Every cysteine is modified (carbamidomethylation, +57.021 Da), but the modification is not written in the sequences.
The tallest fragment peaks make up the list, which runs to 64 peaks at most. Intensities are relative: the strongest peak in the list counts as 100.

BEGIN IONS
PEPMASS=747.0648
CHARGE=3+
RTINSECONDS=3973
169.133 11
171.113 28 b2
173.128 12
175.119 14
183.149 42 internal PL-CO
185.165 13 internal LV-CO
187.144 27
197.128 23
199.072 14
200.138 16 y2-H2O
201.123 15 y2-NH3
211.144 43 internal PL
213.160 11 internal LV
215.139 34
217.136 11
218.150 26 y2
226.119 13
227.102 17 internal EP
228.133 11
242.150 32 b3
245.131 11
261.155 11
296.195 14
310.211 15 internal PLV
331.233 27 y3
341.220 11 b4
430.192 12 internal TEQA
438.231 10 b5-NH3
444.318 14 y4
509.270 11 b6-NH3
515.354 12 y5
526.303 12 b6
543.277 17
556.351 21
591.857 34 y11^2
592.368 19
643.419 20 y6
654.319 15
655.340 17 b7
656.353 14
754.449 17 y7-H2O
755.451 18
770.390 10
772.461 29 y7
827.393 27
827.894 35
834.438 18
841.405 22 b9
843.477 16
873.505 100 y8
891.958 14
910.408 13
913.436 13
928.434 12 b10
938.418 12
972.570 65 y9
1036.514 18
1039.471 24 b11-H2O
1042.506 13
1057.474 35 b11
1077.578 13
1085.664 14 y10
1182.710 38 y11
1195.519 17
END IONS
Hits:
* VAAVNAEGESEPLVTEQAIIAK | near certain, 99%
Share of listed intensity explained: 60%; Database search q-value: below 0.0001; Observed mass: 2238.173 Da

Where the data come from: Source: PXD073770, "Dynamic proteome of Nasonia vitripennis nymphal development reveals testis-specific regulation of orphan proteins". Sample origin: Nasonia vitripennis. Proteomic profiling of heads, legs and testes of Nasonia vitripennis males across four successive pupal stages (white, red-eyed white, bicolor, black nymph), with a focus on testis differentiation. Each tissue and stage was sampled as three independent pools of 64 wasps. Digestion of the proteins employed trypsin. The instrument used was Q Exactive HF.